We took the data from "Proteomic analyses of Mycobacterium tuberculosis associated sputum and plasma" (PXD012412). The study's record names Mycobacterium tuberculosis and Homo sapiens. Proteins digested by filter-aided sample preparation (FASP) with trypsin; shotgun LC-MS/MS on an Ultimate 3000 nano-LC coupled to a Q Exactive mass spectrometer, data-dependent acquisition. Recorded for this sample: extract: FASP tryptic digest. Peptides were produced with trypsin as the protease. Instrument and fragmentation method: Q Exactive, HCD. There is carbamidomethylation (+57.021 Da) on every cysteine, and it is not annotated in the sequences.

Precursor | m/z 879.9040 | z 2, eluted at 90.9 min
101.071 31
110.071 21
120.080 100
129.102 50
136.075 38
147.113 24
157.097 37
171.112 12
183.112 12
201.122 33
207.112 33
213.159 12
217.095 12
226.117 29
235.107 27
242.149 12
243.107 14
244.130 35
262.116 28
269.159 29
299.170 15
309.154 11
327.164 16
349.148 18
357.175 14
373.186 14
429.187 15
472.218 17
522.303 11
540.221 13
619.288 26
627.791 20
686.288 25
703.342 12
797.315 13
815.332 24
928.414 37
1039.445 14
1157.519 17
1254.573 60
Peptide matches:
- (carb)-LSFNPTQLEEQCHI | 0.85
- something else | 0.15
Formula: C75H115N21O26S; Calculated monoisotopic mass: 1757.8043 Da; Precursor mass error: -6.2 ppm; Source protein: Beta-lactoglobulin (LGB, P02754); Observed mass: 1757.793 Da; Residues whose order the peaks leave open: F3-N4, E10-Q11, H13-I14
Ions assigned:
ion	m/z
F immonium	120.080
y10	1254.573
a1	129.102
y7	928.414
b1	157.097
b2	244.130
int. SF-CO	207.112
Q immonium	101.071
y2	269.159
b2-H2O	226.117
int. FN	262.116
int. SF	235.107
y5	686.288
y6	815.332
H immonium	110.071
y10++	627.791
int. SFN	349.148
y9	1157.519
int. PTQ	327.164
y3	429.187
b3-H2O	373.186
y8-NH3	1039.445
y6-H2O	797.315
y4-NH3	540.221
int. QL	242.149
int. SF-H2O	217.095
b6	703.342
int. PTQ-H2O	309.154